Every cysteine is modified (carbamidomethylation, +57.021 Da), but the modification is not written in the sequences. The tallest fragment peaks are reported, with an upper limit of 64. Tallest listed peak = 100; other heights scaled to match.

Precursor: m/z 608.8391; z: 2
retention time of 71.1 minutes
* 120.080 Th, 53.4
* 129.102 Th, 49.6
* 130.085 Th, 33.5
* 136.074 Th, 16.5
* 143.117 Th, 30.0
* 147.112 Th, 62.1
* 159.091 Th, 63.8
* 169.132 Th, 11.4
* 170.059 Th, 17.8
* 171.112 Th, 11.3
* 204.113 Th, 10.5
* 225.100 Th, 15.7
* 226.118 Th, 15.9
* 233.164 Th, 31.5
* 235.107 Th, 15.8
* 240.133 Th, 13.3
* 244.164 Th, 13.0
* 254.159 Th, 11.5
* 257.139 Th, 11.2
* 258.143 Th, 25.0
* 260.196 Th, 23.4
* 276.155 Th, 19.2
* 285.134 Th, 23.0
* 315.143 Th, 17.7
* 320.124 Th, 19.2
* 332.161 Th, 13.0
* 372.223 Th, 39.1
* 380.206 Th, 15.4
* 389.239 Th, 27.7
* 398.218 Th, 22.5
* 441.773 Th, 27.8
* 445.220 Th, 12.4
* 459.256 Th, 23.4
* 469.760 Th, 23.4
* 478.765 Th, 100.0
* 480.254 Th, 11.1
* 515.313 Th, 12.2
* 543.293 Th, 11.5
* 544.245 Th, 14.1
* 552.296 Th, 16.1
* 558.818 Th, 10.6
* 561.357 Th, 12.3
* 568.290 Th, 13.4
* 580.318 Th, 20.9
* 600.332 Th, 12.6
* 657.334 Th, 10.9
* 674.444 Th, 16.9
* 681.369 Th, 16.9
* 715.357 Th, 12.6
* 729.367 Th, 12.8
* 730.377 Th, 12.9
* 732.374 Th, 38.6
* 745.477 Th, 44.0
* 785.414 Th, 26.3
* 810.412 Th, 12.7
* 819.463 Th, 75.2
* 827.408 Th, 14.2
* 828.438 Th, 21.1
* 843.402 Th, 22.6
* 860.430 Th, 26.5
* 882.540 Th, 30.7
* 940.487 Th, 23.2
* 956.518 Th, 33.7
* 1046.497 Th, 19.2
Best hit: LFHSLMVLEK 0.99
Modifications: none
Calculated mass: 1215.6686 Da
Matched intensity: 48%
Protein's organism: Homo sapiens
Observed mass: 1215.664 Da
Interpreted peaks:
478.765 → y8++
819.463 → y7+
147.112 → y1+
120.080 → imm F
129.102 → y1-H2O+
956.518 → y8+
130.085 → y1-NH3+
233.164 → a2+
389.239 → y3+
258.143 → y2-H2O+
469.760 → y8-H2O++
285.134 → internal FH
398.218 → b3+
828.438 → b7+
580.318 → b5-H2O+
276.155 → y2+
552.296 → y9++
225.100 → internal HS
380.206 → b3-H2O+
332.161 → internal SLM
729.367 → b6+
600.332 → precursor-NH3++
543.293 → y9-H2O++
257.139 → internal FH-CO

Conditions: The biological material was derived from Homo sapiens. Sample details: material: retinal pigment epithelium, organelle-enriched fraction; clinical group: early AMD (Minnesota Grading System stage 2). The sample was digested using trypsin. The mass spectrometer used for acquisition was Orbitrap Fusion Lumos.